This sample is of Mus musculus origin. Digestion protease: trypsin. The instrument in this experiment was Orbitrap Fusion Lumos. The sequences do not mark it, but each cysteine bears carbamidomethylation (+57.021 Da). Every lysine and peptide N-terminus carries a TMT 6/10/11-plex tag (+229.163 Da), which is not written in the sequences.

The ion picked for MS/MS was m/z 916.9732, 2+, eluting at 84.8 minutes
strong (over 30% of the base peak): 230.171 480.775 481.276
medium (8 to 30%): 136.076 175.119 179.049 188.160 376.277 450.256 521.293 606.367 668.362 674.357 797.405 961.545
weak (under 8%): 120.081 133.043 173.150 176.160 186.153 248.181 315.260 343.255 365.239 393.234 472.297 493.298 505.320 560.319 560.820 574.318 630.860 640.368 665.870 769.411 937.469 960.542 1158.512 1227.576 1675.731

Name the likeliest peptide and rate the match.
YGAFEVSEDTEK
ID confidence: near certain, 99%
Competing matches: none close

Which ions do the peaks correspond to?
  120.081 imm F
  136.076 imm Y
  230.171 cleaved tag
  365.239 a(1)+
  376.277 y(1)+
  393.234 b(1)+
  450.256 b(2)+
  493.298 a(3)+
  505.320 y(2)+
  521.293 b(3)+
  606.367 y(3)+
  640.368 a(4)+
  668.362 b(4)+
  769.411 a(5)+
  797.405 b(5)+
  937.469 y(6)+
  1227.576 b(9)+

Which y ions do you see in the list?
y1, y2, y3 and y6.

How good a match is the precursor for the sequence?
Using the theoretical m/z of 916.9696, one obtains an error of +4.0 ppm.